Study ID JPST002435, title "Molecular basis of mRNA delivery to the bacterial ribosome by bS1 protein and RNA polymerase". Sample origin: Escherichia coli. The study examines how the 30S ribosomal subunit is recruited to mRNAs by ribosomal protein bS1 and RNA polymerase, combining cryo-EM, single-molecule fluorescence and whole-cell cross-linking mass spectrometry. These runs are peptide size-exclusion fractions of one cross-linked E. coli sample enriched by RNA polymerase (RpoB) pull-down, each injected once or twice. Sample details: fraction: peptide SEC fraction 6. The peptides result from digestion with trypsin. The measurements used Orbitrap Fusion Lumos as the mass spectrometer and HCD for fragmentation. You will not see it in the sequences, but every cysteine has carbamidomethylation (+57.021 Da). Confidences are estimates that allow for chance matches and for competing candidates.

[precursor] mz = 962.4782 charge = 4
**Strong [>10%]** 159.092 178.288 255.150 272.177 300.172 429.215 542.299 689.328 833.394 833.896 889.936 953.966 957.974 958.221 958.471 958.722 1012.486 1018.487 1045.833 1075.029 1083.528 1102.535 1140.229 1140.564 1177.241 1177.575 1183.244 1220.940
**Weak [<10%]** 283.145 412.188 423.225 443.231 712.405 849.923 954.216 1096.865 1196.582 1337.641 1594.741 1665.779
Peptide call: WLELGLTDE(me)EKQNQLEQLAEQYDELKHEFEK - 0.35 or WLELGLTDEE(me)KQNQLEQLAEQYDELKHEFEK - 0.35 or WLELGLTD(me)EEKQNQLEQLAEQYDELKHEFEK - 0.15 or WLELGLTDEEK(me)QNQLEQLAEQYDELKHEFEK - 0.05 or none of these - 0.10
Localization is not certain.
Source protein: DNA-directed RNA polymerase subunit beta (rpoB, P0A8V4)
Interpreted peaks, taking the likeliest candidate: [(423.225, "y3"), (689.328, "y5"), (1337.641, "y10"), (1594.741, "y12"), (1665.779, "y13"), (833.394, "y13²⁺"), (889.936, "y14²⁺"), (953.966, "y15²⁺"), (1018.487, "y16²⁺"), (1075.029, "y17²⁺"), (1045.833, "y25³⁺"), (1083.528, "y26³⁺"), (1102.535, "y27³⁺"), (1140.229, "y28³⁺"), (1183.244, "y29³⁺"), (1220.940, "y30³⁺"), (300.172, "b2"), (429.215, "b3"), (542.299, "b4"), (712.405, "b6"), (849.923, "b14²⁺"), (272.177, "a2"), (957.974, "prec-H2O⁴⁺"), (958.221, "prec-NH3⁴⁺"), (159.092, "Imm-W"), (833.896, "y13²⁺ 13C"), (958.471, "prec-NH3⁴⁺ 13C"), (958.722, "prec-NH3⁴⁺ 13C2"), (1140.564, "y28³⁺ 13C")]